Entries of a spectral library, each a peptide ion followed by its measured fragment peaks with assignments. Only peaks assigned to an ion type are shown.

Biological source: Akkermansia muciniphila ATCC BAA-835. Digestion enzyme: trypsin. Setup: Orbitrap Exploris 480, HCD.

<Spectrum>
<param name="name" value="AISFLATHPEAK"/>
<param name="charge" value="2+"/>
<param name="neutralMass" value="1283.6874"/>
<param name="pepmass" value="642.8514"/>
<mz_values>110.0711 120.0805 129.1020 147.1126 157.1333 185.1283 207.1125 218.1497 235.1070 254.1496 272.1602 348.1918 391.2342 401.2180 419.2293 433.7402 444.2450 507.2740 550.7897 563.2933 581.3040 682.3510 735.3809 753.3884 848.4675 866.4729 1013.5414 1067.5498 1082.5624 1100.5732</mz_values>
<intensity_values>0.10 0.11 0.14 0.08 1.00 0.45 0.26 0.19 0.19 0.17 0.23 0.15 0.06 0.20 0.15 0.11 0.68 0.11 0.23 0.08 0.19 0.36 0.08 0.90 0.05 0.65 0.29 0.05 0.07 0.93</intensity_values>
<ann>"imm. H" "imm. F" "y(1)-H2O" "y(1)" "a(2)" "b(2)" "internal-SF-CO" "y(2)" "internal-SF" "b(3)-H2O" "b(3)" "internal-ISF" "a(4)" "b(4)-H2O" "b(4)" "y(8)++" "y(4)" "y(9)++" "y(10)++" "y(5)-H2O" "y(5)" "y(6)" "y(7)-H2O" "y(7)" "y(8)-H2O" "y(8)" "y(9)" "b(10)" "y(10)-H2O" "y(10)"</ann>
</Spectrum>
Probability correct: 99%